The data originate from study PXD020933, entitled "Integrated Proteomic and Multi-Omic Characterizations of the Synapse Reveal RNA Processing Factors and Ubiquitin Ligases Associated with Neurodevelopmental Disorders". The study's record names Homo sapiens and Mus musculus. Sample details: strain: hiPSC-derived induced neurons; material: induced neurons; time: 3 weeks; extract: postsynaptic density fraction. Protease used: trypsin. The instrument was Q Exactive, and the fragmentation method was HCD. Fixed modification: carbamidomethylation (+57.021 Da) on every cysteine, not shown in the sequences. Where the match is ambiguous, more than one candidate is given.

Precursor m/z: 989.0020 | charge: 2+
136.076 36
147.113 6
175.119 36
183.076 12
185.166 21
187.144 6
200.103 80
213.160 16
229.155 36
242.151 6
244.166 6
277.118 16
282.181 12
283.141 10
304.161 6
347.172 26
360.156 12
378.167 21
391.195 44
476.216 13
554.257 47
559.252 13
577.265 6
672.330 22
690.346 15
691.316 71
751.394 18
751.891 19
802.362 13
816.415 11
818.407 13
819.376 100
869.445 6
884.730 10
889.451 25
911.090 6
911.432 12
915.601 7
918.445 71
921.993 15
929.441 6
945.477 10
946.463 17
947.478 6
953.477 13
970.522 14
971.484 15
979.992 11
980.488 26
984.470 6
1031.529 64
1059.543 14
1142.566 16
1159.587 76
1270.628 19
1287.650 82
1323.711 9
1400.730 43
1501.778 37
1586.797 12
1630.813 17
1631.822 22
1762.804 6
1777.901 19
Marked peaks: {"y1": 175.119, "y2": 304.161, "y3": 391.195, "y4": 554.257, "y5": 691.316, "y6": 819.376, "y7": 918.445, "y8": 1031.529, "y9": 1159.587, "y10": 1287.650, "y11": 1400.730, "y12": 1501.778, "y12 2+": 751.394, "y13": 1630.813, "y14": 1777.901, "y14 2+": 889.451, "y15 2+": 953.477, "b2": 200.103, "b3": 347.172, "b4": 476.216, "b5": 577.265, "b6": 690.346, "b7": 818.407, "b8": 946.463, "b9": 1059.543, "b13": 1586.797, "y9-NH3": 1142.566, "y10-NH3": 1270.628, "b2-NH3": 183.076, "b5-H2O": 559.252, "b6-H2O": 672.330, "b8-NH3": 929.441, "precursor-H2O 2+": 979.992, "precursor-NH3 2+": 980.488, "int. LV-CO": 185.166, "int. LV": 213.160, "int. LQ": 242.151, "int. FE": 277.118, "int. FET-H2O": 360.156, "int. FET": 378.167, "imm(Y)": 136.076, "y12 2+ isotope": 751.891, "y13 isotope": 1631.822}
Possible peptides: {"AQFETLQQLVQHYSER": "99%"}
Modified residues: none | Chemical formula: C87H133N25O28 | Calculated monoisotopic mass: 1975.9752 Da | Share of listed intensity explained: 85% | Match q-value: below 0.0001 | Observed mass: 1975.989 Da | Stretches of unproven order: none